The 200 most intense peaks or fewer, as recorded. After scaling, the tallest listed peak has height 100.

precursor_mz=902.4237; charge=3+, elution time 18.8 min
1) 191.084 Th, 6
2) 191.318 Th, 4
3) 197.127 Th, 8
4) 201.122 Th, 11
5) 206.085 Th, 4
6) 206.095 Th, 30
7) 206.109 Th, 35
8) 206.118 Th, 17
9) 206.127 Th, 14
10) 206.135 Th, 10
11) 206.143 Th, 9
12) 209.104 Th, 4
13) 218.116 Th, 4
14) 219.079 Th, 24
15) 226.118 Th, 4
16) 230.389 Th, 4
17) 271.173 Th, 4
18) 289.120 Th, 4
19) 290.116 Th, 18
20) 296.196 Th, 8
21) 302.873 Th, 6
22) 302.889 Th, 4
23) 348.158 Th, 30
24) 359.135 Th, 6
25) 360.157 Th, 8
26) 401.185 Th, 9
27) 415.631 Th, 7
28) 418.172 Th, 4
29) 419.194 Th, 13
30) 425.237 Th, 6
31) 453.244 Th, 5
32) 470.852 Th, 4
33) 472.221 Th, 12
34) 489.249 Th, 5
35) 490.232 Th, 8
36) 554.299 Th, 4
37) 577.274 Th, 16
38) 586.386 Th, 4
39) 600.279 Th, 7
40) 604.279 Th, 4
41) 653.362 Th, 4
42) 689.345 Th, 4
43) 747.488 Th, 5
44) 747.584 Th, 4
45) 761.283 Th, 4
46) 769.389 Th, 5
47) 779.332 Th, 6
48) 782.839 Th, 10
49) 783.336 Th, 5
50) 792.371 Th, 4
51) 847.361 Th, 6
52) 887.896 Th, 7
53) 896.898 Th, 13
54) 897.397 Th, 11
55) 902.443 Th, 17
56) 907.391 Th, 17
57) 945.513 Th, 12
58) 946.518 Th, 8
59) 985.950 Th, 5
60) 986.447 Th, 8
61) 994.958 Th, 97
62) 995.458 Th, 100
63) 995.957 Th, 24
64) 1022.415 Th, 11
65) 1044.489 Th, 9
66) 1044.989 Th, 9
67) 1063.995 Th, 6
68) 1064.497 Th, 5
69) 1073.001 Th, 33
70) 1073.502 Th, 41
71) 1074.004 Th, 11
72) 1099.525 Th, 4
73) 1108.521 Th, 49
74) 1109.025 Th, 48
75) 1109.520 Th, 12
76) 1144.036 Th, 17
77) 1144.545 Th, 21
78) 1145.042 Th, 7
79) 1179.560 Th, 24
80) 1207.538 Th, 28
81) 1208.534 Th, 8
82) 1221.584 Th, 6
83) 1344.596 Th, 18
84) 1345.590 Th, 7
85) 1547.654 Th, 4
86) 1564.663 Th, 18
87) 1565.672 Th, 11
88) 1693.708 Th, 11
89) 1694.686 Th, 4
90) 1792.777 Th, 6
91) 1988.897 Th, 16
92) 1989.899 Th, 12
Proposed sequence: SIM(+15.99)AAAGVPVVEGYHGKDQSDQ(+0.98)C(+57.02)LR
Conf.: near certain
Other candidates: none
Modifications: oxidation on M3, deamidation on Q22 and carbamidomethylation on C23
Elemental formula: C113H181N33O40S2
Calculated monoisotopic mass: 2704.2585 Da
Error: -3.4 ppm
Explained intensity: 77%
Bonds covered: 16 of 24
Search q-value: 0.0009
Organism: Mus musculus
Peaks accounted for:
191.084,internal-M(+15.99)A-28
197.127,internal-VP
201.122,b2
219.079,internal-M(+15.99)A
271.173,y2-17
290.116,internal-M(+15.99)AA
296.196,internal-VPV
348.158,b3
401.185,b4-18
419.194,b4
425.237,internal-PVVE
472.221,b5-18
490.232,b5
577.274,y4
600.279,b7-18
653.362,b8-64
779.332,y6
782.839,y13^2+
783.336,y13^2+ 13C
847.361,y14^2+
887.896,y15-18^2+
896.898,y15^2+
897.397,y15^2+ 13C
907.391,y7
985.950,y17-18^2+
986.447,y17-17^2+
994.958,y17^2+
995.458,y17^2+ 13C
995.957,y17^2+ 13C2
1022.415,y8
1044.489,y18^2+
1044.989,y18^2+ 13C
1063.995,y19-18^2+
1064.497,y19-18^2+ 13C
1073.001,y19^2+
1073.502,y19^2+ 13C
1074.004,y19^2+ 13C2
1099.525,y20-18^2+
1108.521,y20^2+
1109.025,y20^2+ 13C
1109.520,y20^2+ 13C2
1144.036,y21^2+
1144.545,y21^2+ 13C
1145.042,y21^2+ 13C2
1179.560,y22^2+
1207.538,y10
1208.534,y10 13C
1344.596,y11
1345.590,y11 13C
1547.654,y13-17
1564.663,y13
1565.672,y13 13C
1693.708,y14
1792.777,y15
1988.897,y17
1989.899,y17 13C

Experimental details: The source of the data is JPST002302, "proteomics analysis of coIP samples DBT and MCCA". The sample was sourced from Mus musculus. The sample: genotype: wild type; treatment: anti-MCCA antibody pull-down. Proteins were proteolysed with trypsin. Acquisition: HCD on Q Exactive.